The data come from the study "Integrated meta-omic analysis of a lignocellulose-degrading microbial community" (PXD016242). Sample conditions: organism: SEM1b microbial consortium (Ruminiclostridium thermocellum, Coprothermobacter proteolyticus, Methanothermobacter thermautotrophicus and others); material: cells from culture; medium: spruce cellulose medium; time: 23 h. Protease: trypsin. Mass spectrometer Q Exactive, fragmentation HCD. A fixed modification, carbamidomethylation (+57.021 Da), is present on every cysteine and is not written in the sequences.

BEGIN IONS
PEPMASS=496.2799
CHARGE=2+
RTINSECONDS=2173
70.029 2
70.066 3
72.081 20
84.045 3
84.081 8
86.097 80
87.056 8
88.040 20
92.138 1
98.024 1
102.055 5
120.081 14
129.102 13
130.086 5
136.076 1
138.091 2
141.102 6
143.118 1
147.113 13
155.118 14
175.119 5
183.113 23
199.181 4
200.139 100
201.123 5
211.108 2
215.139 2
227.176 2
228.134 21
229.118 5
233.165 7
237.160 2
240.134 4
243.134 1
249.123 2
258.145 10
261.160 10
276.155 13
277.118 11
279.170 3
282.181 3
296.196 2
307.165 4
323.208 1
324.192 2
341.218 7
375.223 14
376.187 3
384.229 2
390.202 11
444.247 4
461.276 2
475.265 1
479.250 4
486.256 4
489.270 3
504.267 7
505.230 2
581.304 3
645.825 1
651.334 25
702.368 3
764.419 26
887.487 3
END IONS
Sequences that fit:
* NLLFEVEK: secure, 99%
Modified residues: none
Calculated mass: 990.5386 Da
Mass error: +6.7 ppm
Backbone bonds with an ion: 6 of 7
From protein: Serine--tRNA ligase (serS, F4LTB8)
Position in protein: 39-46
Protein's organism: Tepidanaerobacter acetatoxydans
Annotation: 200.139: a2 | 86.097: immonium L/I | 764.419: y6 | 651.334: y5 | 228.134: b2 | 72.081: immonium V | 120.081: immonium F | 375.223: y3 | 276.155: y2 | 129.102: y1-H2O | 147.113: y1 | 390.202: internal LFE | 277.118: internal FE | 258.145: y2-H2O | 261.160: internal LF | 84.081: immonium K-NH3 | 87.056: a1 | 504.267: y4 | 341.218: b3 | 233.165: internal LF-CO | 130.086: y1-NH3 | 229.118: internal EV | 102.055: immonium E | 201.123: internal EV-CO | 199.181: internal LL-CO | 486.256: y4-H2O | 376.187: internal FEV | 489.270: internal LFEV | 84.045: immonium E-H2O | 211.108: b2-NH3 | 249.123: internal FE-CO | 505.230: internal FEVE | 227.176: internal LL | 324.192: b3-NH3 | 323.208: b3-H2O